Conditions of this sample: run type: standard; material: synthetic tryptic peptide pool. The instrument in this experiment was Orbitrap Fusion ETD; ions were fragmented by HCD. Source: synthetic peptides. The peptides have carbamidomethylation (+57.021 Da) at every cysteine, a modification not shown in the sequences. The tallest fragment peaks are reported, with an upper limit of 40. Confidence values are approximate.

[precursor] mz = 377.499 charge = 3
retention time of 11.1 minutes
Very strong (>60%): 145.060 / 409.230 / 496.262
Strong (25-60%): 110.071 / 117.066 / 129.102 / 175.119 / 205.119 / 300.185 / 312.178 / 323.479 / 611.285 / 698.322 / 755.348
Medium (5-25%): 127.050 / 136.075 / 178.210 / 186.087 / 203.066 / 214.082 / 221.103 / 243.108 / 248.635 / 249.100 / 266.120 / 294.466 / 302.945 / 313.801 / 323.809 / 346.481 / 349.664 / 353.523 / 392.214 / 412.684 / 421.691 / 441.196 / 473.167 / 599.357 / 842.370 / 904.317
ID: GSSGSGSDSPHR
Estimated confidence: very strong, 99%
Elemental formula: C42H67N17O20
Share of listed intensity explained: 74%
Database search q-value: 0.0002
Residues the ladder does not order: G1-S2, S3-G4
Peaks accounted for: 110.071 (Imm-H), 117.066 (a2), 127.050 (b2-H2O), 145.060 (b2), 175.119 (y1), 203.066 (internal SD), 205.119 (y3²⁺), 214.082 (b3-H2O), 248.635 (y4²⁺), 312.178 (y2), 349.664 (y6²⁺), 409.230 (y3), 412.684 (y8-H2O²⁺), 421.691 (y8²⁺), 441.196 (y9-H2O²⁺), 496.262 (y4), 611.285 (y5), 698.322 (y6), 755.348 (y7), 842.370 (y8)